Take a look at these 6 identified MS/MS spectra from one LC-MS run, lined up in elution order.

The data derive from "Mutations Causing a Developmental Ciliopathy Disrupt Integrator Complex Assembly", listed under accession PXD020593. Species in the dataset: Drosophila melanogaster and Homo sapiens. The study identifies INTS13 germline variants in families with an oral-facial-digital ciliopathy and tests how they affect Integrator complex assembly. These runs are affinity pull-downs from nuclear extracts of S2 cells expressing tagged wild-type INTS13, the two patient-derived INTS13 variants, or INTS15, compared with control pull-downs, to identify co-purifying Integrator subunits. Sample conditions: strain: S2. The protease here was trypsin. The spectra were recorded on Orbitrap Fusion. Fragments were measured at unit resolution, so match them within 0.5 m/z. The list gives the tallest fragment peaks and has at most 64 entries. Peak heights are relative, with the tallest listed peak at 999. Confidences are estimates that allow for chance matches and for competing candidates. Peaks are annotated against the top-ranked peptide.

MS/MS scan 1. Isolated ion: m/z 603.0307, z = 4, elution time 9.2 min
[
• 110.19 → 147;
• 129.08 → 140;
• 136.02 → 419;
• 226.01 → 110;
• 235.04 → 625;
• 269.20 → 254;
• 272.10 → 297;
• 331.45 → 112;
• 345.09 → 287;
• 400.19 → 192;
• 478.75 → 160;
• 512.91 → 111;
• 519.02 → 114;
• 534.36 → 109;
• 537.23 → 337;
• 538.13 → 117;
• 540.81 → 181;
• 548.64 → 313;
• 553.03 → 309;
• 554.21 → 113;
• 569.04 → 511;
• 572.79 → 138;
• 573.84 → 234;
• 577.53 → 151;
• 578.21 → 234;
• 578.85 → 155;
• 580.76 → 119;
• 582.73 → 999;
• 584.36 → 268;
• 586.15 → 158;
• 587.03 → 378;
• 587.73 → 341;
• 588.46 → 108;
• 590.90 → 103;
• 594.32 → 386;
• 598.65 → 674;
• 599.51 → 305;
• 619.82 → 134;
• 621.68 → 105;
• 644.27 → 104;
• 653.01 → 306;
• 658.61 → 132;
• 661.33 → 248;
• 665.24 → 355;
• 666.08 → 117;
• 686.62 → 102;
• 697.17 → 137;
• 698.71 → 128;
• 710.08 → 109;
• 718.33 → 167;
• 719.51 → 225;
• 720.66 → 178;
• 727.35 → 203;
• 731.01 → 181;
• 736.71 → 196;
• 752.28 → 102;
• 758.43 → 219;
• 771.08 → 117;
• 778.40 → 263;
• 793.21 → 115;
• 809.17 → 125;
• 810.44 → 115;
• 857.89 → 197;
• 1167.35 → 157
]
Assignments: y2 +PR 272.10, y3 +Q 400.19, y4 +H 537.23, y4 2+ 269.20, y5 +Q 665.24, y6 +Q 793.21, y7 2+ +Y 478.75, y9 2+ +PN 584.36, y10 2+ +A 619.82, y13 2+ +PHM[+15.9949] 810.44, y13 3+ 540.81, b2 +HP 235.04, b9 2+ 512.91, b10 2+ +M[+15.9949] 586.15, b11 2+ +A 621.68, b13 2+ +PN 727.35, b3-H2O 345.09, b6-H2O 644.27, b12-H2O 2+ 661.33, b13-H2O 2+ 718.33, parent-H2O 4+ 598.65, imm(Y) 136.02, y4 iso1 538.13, y5 iso1 666.08
Likeliest peptide: HPQGQNQPHM[+15.9949]APNYQQHQPR (confidence 0.99)
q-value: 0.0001 | Residues whose order the peaks leave open: H1-P2, Q3-Q7, P8-H9, P12-N13, P19-R20

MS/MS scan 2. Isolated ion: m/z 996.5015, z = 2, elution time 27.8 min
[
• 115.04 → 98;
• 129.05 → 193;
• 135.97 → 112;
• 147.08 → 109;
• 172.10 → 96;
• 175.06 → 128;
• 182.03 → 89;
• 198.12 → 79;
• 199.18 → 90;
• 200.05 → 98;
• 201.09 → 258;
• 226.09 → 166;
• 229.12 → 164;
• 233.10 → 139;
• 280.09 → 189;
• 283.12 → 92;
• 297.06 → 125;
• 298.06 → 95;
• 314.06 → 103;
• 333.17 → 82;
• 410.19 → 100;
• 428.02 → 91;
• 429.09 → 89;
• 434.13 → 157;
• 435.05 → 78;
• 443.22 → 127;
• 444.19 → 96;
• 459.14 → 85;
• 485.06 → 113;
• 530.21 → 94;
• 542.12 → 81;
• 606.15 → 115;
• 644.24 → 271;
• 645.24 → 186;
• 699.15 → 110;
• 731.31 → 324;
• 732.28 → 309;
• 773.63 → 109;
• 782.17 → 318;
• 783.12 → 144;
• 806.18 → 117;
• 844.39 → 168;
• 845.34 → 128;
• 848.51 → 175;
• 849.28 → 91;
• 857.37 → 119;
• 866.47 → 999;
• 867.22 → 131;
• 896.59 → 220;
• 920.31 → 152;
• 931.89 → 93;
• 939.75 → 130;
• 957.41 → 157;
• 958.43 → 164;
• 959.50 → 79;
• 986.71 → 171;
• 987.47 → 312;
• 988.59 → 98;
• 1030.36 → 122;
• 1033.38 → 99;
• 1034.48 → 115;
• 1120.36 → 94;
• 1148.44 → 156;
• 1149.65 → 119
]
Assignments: y1 +R 175.06, y3 +FH 459.14, y4 +A 530.21, y6 +YL 806.18, y7 +N 920.31, y8 +I 1033.38, y9 +D 1148.44, y15 2+ 866.47, b8 844.39, a2 233.10, parent-H2O 2+ 987.47, imm(Y) 135.97
Likeliest peptide: IFPQGSDVDINYLAFHR (confidence 0.99)
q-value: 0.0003 | Residues whose order the peaks leave open: I1-F2, P3-V8, Y12-L13, F15-H16

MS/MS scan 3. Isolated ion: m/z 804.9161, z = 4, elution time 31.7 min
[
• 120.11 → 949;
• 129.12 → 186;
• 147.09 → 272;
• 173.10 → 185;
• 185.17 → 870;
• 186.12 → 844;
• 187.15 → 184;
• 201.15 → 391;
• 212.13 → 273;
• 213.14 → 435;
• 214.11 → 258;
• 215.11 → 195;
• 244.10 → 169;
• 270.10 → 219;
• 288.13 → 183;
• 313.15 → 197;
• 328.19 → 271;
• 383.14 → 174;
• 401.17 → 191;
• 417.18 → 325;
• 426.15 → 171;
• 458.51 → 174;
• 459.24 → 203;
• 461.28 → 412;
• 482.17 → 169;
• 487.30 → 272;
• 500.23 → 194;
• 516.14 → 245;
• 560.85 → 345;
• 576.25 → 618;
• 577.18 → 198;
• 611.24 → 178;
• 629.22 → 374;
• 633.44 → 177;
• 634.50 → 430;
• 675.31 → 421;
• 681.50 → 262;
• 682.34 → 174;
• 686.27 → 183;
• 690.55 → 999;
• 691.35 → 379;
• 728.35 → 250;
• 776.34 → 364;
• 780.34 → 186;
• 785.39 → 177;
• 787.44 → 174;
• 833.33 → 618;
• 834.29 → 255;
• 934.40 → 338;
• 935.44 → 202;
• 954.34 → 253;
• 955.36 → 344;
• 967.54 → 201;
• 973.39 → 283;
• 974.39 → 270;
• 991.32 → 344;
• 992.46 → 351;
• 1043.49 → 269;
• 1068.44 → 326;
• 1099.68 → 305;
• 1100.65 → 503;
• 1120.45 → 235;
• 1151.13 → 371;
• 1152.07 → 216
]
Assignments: y1 +K 147.09, y4 +SQV 461.28, y5 +D 576.25, y6 +V 675.31, y7 +T 776.34, y8 +G 833.33, y8 2+ 417.18, y9 +T 934.40, y10 +G 991.32, b2 +VI 213.14, b3 +D 328.19, b5 +TA 500.23, b6 +E 629.22, b7 +V 728.35, b8 +G 785.39, y1-H2O 129.12, y10-H2O 973.39, y11-H2O 1120.45, b5-H2O 482.17, b6-H2O 611.24, a2 185.17, a4 401.17, b11 or y21-H2O 2+ 1100.65, imm(F) 120.11, y5 iso1 577.18, y8 iso1 834.29, y9 iso1 935.44
Likeliest peptide: VIDTAEVGLTTAQFHPDGLIFGTGTVDSQVK (confidence 0.99)
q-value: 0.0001 | Residues whose order the peaks leave open: V1-I2, T4-A5, L9-F21, S28-V30

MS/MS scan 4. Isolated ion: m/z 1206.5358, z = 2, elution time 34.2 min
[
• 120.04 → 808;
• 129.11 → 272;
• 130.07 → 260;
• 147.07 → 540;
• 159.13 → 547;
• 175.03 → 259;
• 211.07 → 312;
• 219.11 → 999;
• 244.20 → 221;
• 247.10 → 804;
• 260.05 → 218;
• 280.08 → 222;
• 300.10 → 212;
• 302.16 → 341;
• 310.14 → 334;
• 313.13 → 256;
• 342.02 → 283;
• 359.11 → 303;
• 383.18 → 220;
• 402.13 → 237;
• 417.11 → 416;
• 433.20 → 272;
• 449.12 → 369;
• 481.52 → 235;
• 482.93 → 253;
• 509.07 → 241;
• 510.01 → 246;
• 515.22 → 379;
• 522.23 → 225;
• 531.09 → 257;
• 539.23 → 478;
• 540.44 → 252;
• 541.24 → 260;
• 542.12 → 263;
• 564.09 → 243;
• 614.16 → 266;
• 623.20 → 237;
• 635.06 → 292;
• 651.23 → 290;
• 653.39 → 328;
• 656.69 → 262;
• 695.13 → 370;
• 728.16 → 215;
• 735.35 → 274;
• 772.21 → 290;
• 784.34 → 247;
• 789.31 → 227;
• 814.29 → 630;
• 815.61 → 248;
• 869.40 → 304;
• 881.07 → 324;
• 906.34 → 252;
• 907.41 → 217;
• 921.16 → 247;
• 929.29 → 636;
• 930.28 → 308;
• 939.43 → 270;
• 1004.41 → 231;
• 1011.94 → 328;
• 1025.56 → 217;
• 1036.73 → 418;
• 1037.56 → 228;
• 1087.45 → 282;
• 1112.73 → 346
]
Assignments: y1 +K 147.07, y2 +Y 310.14, y5 +NNL 651.23, y6 +Y 814.29, y7 +D 929.29, b2 +FV 247.10, b4 +FD 509.07, b5 +W 695.13, b7 +DA 881.07, y1-H2O 129.11, a2 219.11, imm(W) 159.13, y7 iso1 930.28
Likeliest peptide: FVFDWDAGEDTSIDYNNLYK (confidence 0.90)
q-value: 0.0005 | Residues whose order the peaks leave open: F1-V2, F3-D4, D6-A7, G8-I13, N16-L18

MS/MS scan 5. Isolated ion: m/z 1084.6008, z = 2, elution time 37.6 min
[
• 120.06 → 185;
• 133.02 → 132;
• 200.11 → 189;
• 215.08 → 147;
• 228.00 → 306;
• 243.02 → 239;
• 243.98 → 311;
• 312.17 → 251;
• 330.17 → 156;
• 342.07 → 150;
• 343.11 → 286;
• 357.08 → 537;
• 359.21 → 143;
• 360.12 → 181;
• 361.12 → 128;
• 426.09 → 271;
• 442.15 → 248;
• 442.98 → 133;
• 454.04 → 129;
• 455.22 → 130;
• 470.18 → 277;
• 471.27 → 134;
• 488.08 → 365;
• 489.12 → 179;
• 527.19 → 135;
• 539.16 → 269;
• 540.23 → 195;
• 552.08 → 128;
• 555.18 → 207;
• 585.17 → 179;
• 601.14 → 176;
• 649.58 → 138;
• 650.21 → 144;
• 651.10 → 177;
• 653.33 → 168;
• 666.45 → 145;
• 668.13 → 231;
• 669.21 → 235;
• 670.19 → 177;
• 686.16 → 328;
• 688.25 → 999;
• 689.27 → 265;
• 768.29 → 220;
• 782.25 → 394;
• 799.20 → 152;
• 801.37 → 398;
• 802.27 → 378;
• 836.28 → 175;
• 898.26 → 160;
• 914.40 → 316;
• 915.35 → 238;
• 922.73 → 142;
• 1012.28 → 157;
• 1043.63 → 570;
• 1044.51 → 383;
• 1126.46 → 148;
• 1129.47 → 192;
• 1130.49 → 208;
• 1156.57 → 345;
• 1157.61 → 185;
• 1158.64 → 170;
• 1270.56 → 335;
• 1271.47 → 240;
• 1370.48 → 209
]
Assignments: y3 +ANR 360.12, y4 +Q 488.08, y5 +L 601.14, y6 +S 688.25, y7 +L 801.37, y8 +I 914.40, y9 +E 1043.63, y10 +L 1156.57, y11 +N 1270.56, b2 +IE 243.02, b3 +N 357.08, b4 +L 470.18, b5 +D 585.17, b6 +T 686.16, b7 +L 799.20, b8 +V 898.26, b9 +N 1012.28, y3-H2O 342.07, y3-NH3 343.11, b6-H2O 668.13, b6-NH3 669.21, b7-NH3 782.25, a2 215.08, a4 442.15, y6 iso1 689.27, y8 iso1 915.35, y9 iso1 1044.51, y10 iso1 1157.61, y11 iso1 1271.47
Likeliest peptide: IENLDTLVNLEILSLQANR (confidence 0.99)
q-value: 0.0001 | Residues whose order the peaks leave open: I1-E2, A17-R19

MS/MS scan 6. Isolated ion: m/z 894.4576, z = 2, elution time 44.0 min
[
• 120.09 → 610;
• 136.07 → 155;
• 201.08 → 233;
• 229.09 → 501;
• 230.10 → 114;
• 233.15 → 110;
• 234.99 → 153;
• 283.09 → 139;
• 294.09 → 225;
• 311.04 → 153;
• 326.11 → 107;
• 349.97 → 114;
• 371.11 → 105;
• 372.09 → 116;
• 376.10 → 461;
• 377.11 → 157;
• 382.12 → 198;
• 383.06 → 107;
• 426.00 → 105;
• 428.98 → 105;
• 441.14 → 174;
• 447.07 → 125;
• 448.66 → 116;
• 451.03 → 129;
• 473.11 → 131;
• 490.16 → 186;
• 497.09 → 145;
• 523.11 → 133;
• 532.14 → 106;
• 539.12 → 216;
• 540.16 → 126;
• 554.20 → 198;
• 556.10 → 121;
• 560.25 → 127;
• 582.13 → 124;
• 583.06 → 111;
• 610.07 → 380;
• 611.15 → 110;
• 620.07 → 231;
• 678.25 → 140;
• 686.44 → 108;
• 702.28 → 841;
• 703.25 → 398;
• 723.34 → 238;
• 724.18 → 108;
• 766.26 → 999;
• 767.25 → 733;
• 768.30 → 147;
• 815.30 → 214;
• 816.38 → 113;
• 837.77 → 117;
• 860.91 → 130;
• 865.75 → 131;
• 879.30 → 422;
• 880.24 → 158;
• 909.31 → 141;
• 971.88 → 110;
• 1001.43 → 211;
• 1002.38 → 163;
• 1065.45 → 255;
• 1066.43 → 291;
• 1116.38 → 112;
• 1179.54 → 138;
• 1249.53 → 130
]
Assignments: y2 +M[+15.9949]K 294.09, y3 +F 441.14, y4 +L 554.20, y6 +PD 766.26, y7 +I 879.30, y8 +W 1065.45, y10 +AL 1249.53, b2 +DL 229.09, b3 +F 376.10, b4 +Y 539.12, b5 +A 610.07, b6 +L 723.34, b7 +W 909.31, a2 201.08, a5 582.13, imm(F) 120.09, imm(Y) 136.07, b3 iso1 377.11, b5 iso1 611.15, b6 iso1 724.18, y7 iso1 880.24
Likeliest peptide: DLFYALWIPDLFM[+15.9949]K (confidence 0.99)
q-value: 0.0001 | Residues whose order the peaks leave open: D1-L2, P9-D10, M13-K14